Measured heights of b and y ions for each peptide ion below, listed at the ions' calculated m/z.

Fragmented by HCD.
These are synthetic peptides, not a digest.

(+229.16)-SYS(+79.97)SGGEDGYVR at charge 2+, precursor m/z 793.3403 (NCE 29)
175.119	36	y1
274.187	5	y2
317.202	16	b1
480.266	11	b2
494.272	100	y4
609.299	13	y5
852.385	9	y8
939.417	28	y9
977.381	5	b7
1092.408	17	b8

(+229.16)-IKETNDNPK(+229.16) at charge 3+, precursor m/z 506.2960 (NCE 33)
237.168	27	y2++
351.223	3	b4++
376.276	24	y1
408.245	3	b5++
465.758	6	b6++
471.349	19	b2
473.328	100	y2
587.371	11	y3
600.392	12	b3
701.440	7	b4
702.398	11	y4
816.441	6	y5
930.509	7	b6
1044.552	5	b7

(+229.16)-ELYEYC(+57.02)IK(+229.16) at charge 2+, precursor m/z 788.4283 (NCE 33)
359.213	100	b1
376.276	82	y1
472.297	64	b2
489.360	30	y2
635.360	38	b3
649.390	34	y3
764.403	57	b4
812.454	53	y4
927.466	23	b5
941.496	33	y5
1087.497	24	b6
1104.560	31	y6
1217.644	24	y7

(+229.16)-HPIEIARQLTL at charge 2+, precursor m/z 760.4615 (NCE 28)
233.150	2	y2
367.229	100	b1
464.282	1	b2
523.819	6	b7++
577.366	4	b3
587.848	4	b8++
630.393	5	y5
644.390	11	b9++
694.914	16	b10++
701.430	3	y6
706.409	6	b4
814.515	7	y7
819.493	3	b5
890.530	2	b6
943.557	2	y8
1056.641	1	y9
1153.694	79	y10

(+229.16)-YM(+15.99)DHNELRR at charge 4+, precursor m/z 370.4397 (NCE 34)
166.114	2	y2++
175.119	39	y1
222.656	100	y3++
275.488	35	y6+++
287.177	8	y4++
313.830	5	y7+++
331.220	1	y2
344.198	83	y5++
393.234	48	b1
396.681	4	b4++
412.728	63	y6++
435.547	2	b8+++
444.304	2	y3
453.702	7	b5++
470.241	15	y7++
518.224	4	b6++
540.269	2	b2
543.759	2	y8++
573.347	1	y4
655.296	4	b3
687.390	2	y5

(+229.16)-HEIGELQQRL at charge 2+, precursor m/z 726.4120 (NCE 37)
367.229	76	b1
398.214	33	b5++
454.756	21	b6++
496.272	100	b2
544.320	22	y4
609.356	33	b3
657.404	36	y5
660.865	41	b9++
666.377	21	b4
795.420	62	b5
843.468	62	y7
908.504	45	b6
956.552	52	y8
1036.562	29	b7
1085.595	59	y9

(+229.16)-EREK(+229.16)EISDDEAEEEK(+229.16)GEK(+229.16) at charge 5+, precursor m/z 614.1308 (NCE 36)
258.161	21	b2++
359.213	11	b1
376.276	100	y1
377.557	9	b5+++
460.302	26	y4++
482.605	19	b8+++
505.318	41	y2
520.947	27	b9+++
524.824	27	y5++
562.340	93	y3
563.961	16	b10+++
589.345	57	y6++
630.655	11	b12+++
653.866	40	y7++
689.385	40	y8++
723.404	18	b8++
753.906	23	y9++
780.917	11	b9++
811.420	19	y10++
945.478	19	b12++
1074.521	11	b14++

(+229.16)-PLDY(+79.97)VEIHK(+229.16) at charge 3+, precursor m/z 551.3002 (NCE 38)
257.171	100	y2++
313.713	18	y3++
376.276	82	y1
378.234	3	y4++
427.768	1	y5++
440.307	10	b2
513.335	82	y2
549.283	4	y6++
555.334	56	b3
606.797	2	y7++
626.419	16	y3
638.812	2	b8++
663.339	1	y8++
755.461	11	y4
798.364	38	b4
854.530	3	y5
897.432	21	b5
1026.475	38	b6
1139.559	8	b7
1212.586	1	y7

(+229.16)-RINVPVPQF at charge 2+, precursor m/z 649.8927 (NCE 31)
166.086	2	y1
294.145	7	y2
356.737	5	b4++
386.271	2	b1
391.198	76	y3
405.263	17	b5++
454.798	32	b6++
490.266	1	y4
503.324	12	b7++
567.353	32	b8++
587.319	3	y5
613.398	3	b3
712.467	16	b4
809.519	4	b5
908.588	100	b6
1133.699	2	b8